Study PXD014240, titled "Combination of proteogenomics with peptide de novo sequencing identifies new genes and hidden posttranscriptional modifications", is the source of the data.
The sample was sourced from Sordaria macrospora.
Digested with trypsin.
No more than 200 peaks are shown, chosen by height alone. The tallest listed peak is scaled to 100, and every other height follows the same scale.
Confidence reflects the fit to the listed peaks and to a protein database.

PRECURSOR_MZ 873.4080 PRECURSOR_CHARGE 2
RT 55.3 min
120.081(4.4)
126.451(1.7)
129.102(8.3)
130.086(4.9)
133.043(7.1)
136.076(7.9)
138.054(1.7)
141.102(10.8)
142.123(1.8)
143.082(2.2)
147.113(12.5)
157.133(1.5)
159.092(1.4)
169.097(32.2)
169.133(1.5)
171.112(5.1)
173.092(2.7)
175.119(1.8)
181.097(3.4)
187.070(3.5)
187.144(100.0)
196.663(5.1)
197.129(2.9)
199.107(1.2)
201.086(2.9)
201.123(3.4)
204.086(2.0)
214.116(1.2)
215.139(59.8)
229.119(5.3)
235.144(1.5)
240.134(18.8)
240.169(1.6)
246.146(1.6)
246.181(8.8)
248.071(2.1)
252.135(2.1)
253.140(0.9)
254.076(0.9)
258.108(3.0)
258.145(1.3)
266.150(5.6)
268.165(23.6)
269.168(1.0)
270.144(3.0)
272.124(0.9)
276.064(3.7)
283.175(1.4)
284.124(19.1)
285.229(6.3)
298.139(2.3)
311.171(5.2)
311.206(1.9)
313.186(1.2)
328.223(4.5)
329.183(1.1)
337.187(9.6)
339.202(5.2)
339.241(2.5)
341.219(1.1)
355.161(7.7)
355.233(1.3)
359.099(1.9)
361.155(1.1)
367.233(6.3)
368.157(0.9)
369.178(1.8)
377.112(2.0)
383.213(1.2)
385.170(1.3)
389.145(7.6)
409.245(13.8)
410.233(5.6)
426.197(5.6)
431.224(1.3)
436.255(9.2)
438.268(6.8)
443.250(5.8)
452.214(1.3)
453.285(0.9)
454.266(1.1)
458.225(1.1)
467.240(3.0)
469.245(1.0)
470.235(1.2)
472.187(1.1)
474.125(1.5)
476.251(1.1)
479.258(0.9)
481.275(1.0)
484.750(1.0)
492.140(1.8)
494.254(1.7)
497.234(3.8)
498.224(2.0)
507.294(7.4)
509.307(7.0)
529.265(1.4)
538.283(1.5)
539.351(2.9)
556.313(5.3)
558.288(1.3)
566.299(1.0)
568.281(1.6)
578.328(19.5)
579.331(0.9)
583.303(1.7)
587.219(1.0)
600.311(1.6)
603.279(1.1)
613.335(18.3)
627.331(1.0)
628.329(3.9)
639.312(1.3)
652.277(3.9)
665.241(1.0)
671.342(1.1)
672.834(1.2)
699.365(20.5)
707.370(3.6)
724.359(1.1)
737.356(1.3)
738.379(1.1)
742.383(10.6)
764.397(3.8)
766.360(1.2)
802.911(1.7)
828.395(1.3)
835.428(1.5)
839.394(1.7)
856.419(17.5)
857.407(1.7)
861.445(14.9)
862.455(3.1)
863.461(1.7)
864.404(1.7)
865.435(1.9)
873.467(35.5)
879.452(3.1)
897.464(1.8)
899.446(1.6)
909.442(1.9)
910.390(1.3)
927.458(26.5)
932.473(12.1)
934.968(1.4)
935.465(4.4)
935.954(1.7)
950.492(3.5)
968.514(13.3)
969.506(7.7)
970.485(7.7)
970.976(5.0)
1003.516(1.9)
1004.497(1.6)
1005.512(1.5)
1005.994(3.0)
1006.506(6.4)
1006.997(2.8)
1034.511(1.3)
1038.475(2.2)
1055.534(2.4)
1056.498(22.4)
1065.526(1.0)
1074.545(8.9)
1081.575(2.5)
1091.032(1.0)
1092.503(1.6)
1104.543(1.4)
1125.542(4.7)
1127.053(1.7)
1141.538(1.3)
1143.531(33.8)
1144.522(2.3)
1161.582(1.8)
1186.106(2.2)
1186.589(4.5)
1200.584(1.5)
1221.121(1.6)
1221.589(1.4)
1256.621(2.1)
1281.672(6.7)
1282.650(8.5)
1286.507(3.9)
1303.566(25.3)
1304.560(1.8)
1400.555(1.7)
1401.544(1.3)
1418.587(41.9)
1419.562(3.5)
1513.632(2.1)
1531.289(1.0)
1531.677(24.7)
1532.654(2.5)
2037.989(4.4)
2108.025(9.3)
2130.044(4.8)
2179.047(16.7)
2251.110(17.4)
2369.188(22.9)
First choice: TILDC(+57.02)SEANEGFYVK
Chance of being right: 99%
Modified residues: carbamidomethylation on C5; Molecular formula: C76H116N18O27S; Calculated mass: 1744.7978 Da; Protein's organism: Sordaria macrospora; Observed mass: 1744.801 Da; Stretches of unproven order: T1-I2
Labelled peaks:
120.081  Imm-F
129.102  y1-H2O
130.086  y1-NH3
133.043  Imm-C(cam)
136.076  Imm-Y
147.113  y1
173.092  internal-EA-CO
187.070  internal-EG
187.144  a2
197.129  b2-H2O
201.086  internal-EA
201.123  internal-LD-CO
215.139  b2
229.119  internal-LD
246.181  y2
248.071  internal-C(+57.02)S
276.064  internal-DC(+57.02)
328.223  b3
359.099  internal-C(+57.02)SE-H2O
368.157  internal-GFY
377.112  internal-C(+57.02)SE
409.245  y3
443.250  b4
492.140  internal-DC(+57.02)SE
556.313  y4
603.279  b5
613.335  y5
724.359  y6-H2O
742.383  y6
839.394  y7-NH3
856.419  y7
864.404  precursor-H2O^2
909.442  y8-H2O
927.458  y8
1056.498  y9
1143.531  y10
1303.566  y11
1304.560  y11 iso1
1418.587  y12
1531.677  y13